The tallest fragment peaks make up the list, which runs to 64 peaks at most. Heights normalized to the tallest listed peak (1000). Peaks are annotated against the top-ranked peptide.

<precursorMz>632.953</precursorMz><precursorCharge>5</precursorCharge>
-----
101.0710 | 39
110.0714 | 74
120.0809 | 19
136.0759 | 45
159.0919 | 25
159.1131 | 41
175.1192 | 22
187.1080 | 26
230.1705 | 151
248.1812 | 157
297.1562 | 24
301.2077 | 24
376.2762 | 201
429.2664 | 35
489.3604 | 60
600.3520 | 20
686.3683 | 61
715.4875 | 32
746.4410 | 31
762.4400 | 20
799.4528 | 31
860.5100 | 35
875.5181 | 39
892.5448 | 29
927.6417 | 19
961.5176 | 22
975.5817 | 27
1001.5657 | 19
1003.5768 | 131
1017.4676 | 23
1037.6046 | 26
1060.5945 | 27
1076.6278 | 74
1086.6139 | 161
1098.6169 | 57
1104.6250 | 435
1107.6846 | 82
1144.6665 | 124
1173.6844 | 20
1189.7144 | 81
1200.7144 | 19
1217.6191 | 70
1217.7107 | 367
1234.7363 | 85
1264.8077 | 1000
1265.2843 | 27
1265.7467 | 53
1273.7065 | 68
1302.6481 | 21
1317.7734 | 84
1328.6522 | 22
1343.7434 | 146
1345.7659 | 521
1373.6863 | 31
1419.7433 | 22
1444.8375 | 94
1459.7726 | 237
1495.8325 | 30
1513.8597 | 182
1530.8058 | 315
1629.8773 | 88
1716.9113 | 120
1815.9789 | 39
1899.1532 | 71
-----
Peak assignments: 376.2762 y1 | 489.3604 y2 | 860.5100 y6 | 1144.6665 y8 | 1273.7065 y9 | 1459.7726 y11 | 1530.8058 y12 | 1629.8773 y13 | 1716.9113 y14 | 1815.9789 y15 | 715.4875 b2 | 875.5181 b3 | 1003.5768 b4 | 1104.6250 b5 | 1217.7107 b6 | 1345.7659 b7 | 1444.8375 b8 | 1086.6139 b5-H2O | 600.3520 b6-H2O²⁺ | 1513.8597 b9-H2O | 975.5817 a4 | 1076.6278 a5 | 1189.7144 a6 | 1317.7734 a7 | 159.1131 internal VS-CO | 187.1080 internal VS | 101.0710 immonium Q | 230.1705 cleaved tag
Likeliest peptide: [TMT6plex]-K[TMT6plex]QC[Carbamidomethyl]QTLQVSVADAEQRGENALK[TMT6plex]
Probability: 0.99
Mods: a TMT 6/10/11-plex tag on the N-terminus, a TMT 6/10/11-plex tag on K1, carbamidomethylation on C3 and a TMT 6/10/11-plex tag on K22
Elemental formula: C125[13C]12H233N36[15N]3O43S
Matched intensity: 60%
Backbone bonds with an ion: 15 of 21
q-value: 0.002
From protein: Keratin, type II cytoskeletal 4 (KRT4, P19013)
Residues: 374-395
Organism: Homo sapiens
Order not shown by the fragments: K1-Q2, D12-A13, Q15-R16, G17-A20

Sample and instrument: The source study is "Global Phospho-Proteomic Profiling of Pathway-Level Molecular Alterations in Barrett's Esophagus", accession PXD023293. Sample origin: Homo sapiens. Sample conditions: material: esophageal biopsy; multiplexed: Barrett's esophagus, paired adjacent normal and non-Barrett's control biopsies. Protease for the digest: trypsin. Instrument = Q Exactive HF-X. Charge deconvolution was applied to those fragments whose charge was readable.